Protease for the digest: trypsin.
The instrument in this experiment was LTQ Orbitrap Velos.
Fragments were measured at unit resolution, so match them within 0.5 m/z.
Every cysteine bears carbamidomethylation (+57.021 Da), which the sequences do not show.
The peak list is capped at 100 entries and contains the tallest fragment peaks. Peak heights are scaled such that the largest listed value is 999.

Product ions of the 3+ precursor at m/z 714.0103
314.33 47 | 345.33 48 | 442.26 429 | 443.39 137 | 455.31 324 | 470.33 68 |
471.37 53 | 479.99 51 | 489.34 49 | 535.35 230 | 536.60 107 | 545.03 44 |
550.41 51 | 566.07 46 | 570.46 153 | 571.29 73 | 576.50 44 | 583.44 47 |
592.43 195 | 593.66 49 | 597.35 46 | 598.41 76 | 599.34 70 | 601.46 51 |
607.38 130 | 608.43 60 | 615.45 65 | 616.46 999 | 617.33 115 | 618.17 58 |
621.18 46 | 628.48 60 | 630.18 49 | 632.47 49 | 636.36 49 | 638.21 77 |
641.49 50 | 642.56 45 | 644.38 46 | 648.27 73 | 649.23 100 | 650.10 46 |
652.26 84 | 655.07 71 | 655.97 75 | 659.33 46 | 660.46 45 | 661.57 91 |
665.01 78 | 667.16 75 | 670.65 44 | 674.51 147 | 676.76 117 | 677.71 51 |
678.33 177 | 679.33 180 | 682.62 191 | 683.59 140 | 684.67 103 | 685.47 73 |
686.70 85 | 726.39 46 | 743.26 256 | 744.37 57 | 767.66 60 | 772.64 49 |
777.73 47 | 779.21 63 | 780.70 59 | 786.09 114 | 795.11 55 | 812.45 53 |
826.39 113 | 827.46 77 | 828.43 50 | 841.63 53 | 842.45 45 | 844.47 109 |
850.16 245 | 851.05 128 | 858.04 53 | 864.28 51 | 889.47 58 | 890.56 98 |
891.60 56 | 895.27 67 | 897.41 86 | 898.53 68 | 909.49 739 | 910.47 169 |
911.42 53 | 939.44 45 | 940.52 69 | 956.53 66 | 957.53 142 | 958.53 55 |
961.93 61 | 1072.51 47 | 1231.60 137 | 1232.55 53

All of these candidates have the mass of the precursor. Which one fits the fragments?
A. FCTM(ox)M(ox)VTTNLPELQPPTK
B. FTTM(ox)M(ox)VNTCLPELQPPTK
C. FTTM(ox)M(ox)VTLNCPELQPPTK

The answer is FTTM(ox)M(ox)VTLNCPELQPPTK, option C. How many b and y ions match? 8 for A, 12 for B and 15 for C.

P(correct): 99%
Fragment annotation: y3 at 345.33, y4 at 442.26, y4 isotope at 443.39, y8^2 at 455.31, y9^2 at 535.35, y5 at 570.46, y5 isotope at 571.29, y10^2 at 592.43, b10-18^2 at 607.38, b10^2 at 616.46, b5 at 644.38, y11^2 at 649.23, b6 at 743.26, b6 isotope at 744.37, b13^2 at 786.09, y7 at 812.45, b7-18 at 826.39, b7-18 isotope at 827.46, b7 at 844.47, b14^2 at 850.16, y8 at 909.49, y8 isotope at 910.47, b8 at 957.53, b8 isotope at 958.53, b10 at 1231.60, b10 isotope at 1232.55